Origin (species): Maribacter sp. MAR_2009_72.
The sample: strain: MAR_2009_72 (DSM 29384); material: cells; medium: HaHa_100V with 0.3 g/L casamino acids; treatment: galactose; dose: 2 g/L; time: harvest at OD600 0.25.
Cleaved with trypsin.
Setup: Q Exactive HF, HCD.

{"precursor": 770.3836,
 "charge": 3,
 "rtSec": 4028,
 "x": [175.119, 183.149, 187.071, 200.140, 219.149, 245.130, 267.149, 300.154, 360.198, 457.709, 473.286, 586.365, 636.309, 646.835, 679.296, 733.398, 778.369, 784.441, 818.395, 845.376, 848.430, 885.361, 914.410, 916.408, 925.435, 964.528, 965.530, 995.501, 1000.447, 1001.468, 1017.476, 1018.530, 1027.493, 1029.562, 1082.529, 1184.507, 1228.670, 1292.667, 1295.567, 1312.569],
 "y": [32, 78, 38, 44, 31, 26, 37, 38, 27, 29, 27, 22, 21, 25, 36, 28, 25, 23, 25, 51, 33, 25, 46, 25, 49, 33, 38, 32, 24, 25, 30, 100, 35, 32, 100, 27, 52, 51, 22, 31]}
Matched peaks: 175.119 (y1) | 360.198 (y3) | 473.286 (y4) | 586.365 (y5) | 733.398 (y6) | 848.430 (y7) | 995.501 (y8) | 1082.529 (y9) | 1292.667 (y11) | 646.835 (y11 2+) | 1017.476 (b9) | 1018.530 (y9-CH4SO) | 1228.670 (y11-CH4SO) | 1000.447 (b9-NH3) | 219.149 (a2)
Leading candidate: VFNQQNSAQPISFDM(ox)LLNAR
How sure: 99%
Calculated monoisotopic mass: 2308.1270 Da; Precursor error: +0.8 ppm; Bond coverage: 9 of 19; Precursor neutral mass: 2308.129 Da; Order taken from the database: V1-Q9, P10-I11, N18-A19